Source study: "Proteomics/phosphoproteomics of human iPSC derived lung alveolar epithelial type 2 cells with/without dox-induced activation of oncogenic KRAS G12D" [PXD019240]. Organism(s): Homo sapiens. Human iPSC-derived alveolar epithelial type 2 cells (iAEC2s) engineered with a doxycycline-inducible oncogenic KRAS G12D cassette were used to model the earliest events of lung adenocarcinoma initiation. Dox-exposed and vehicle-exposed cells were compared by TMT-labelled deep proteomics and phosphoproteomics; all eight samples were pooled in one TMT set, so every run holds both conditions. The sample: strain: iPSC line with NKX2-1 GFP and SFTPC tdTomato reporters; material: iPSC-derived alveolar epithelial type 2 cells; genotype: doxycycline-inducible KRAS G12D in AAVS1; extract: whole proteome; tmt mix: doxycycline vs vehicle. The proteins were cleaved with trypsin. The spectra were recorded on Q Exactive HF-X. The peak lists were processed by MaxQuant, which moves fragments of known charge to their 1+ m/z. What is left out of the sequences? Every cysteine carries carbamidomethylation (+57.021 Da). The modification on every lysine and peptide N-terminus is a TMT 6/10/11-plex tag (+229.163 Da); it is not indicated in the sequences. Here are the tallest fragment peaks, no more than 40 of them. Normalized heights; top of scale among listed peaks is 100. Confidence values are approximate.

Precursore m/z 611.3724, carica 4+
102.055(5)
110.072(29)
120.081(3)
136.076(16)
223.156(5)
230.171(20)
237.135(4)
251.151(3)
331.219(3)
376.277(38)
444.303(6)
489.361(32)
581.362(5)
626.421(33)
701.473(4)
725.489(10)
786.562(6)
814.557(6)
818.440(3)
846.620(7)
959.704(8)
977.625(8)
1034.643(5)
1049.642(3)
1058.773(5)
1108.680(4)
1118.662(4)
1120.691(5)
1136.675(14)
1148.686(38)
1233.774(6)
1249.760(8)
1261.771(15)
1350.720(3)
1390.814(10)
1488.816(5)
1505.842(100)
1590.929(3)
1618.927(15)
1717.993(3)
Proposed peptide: KNIYGNIEDLVVHIK (99%)
Molecular formula: C104[13C]12H191N24[15N]3O29
Theoretical neutral mass: 2441.4615 Da
Explained intensity: 85%
Bonds covered: 13 of 14
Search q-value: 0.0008
Taxon: Homo sapiens
Neutral mass: 2441.460 Da
Fragment annotation:
102.055	immonium E
110.072	immonium H
136.076	immonium Y
223.156	internal HI-CO
230.171	intact tag
237.135	internal VH
251.151	internal HI
376.277	y1+
489.361	y2+
626.421	y3+
701.473	b2+
725.489	y4+
786.562	a3+
814.557	b3+
977.625	b4+
1034.643	b5+
1120.691	a6+
1148.686	b6+
1233.774	a7+
1261.771	b7+
1390.814	b8+
1488.816	b9-NH3+
1505.842	b9+
1590.929	a10+
1618.927	b10+
1717.993	b11+